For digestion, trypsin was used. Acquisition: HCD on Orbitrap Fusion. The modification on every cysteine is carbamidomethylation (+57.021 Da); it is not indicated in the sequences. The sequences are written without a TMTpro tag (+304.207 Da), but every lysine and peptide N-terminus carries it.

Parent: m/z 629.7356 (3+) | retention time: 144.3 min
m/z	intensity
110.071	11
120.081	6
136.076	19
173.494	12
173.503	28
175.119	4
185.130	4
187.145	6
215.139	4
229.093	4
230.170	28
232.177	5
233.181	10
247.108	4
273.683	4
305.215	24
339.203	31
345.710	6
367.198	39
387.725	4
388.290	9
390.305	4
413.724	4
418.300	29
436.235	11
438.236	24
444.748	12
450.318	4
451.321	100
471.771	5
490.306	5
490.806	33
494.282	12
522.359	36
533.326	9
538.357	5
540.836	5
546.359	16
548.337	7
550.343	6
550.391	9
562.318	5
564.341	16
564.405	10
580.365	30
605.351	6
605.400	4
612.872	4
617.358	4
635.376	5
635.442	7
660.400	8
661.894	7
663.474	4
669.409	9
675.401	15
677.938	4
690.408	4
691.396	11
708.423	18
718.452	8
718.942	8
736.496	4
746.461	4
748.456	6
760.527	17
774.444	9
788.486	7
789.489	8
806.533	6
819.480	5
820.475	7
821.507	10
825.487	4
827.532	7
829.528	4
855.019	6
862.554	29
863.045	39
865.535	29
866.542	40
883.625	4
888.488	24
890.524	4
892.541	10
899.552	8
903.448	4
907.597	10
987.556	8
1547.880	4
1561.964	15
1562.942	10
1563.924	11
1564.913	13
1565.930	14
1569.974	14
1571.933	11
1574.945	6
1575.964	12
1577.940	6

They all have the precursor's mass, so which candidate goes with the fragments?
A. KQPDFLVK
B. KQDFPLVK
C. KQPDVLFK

Best fit: B
Looking at matched b and y ions, we get 6 for A, 10 for B and 2 for C.

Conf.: high
Fragment assignments:
y1	451.321
y2	550.391
y3	663.474
y4	760.527
y5	907.597
b3 2+	490.806
b4 2+	564.341
b5 2+	612.872
b6 2+	669.409
b7 2+	718.942
b6-H2O 2+	660.400
imm F	120.081
intact tag	305.215